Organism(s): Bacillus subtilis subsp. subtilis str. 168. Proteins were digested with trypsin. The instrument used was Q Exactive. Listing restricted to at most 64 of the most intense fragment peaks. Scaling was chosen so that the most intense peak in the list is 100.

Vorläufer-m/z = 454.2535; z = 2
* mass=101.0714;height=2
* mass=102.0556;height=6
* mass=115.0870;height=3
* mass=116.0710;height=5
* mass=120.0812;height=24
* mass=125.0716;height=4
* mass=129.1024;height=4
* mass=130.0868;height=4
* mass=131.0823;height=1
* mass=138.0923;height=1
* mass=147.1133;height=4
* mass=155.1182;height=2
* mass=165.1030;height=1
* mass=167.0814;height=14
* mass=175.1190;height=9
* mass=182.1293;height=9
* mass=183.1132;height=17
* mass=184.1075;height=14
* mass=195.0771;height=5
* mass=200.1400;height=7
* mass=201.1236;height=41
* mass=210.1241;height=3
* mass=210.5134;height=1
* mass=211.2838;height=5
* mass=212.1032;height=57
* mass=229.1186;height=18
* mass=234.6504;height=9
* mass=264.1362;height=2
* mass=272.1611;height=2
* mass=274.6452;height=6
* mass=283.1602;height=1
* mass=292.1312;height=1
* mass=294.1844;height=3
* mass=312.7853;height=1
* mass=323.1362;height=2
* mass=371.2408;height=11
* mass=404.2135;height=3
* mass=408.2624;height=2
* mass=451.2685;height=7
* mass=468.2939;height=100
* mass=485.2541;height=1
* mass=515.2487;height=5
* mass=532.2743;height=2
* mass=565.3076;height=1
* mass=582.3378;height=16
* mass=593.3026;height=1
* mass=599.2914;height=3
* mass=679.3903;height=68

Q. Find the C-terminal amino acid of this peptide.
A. Arginine (R)

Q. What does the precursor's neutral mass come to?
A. 906.492 Da, obtained as 2 × (m/z − 1.00728).

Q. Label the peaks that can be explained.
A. {"y(1)+": 175.1190, "y(3)+": 371.2408, "y(4)+": 468.2939, "y(4)++": 234.6504, "y(5)+": 582.3378, "y(6)+": 679.3903, "b(2)+": 229.1186, "y(4)-NH3+": 451.2685, "y(5)-NH3+": 565.3076, "y(5)-NH3++": 283.1602, "a(2)+": 201.1236, "int. PN-CO": 184.1075, "int. PN": 212.1032, "int. PPV": 294.1844, "immonium E": 102.0556}

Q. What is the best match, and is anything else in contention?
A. VEPNPPVR - secure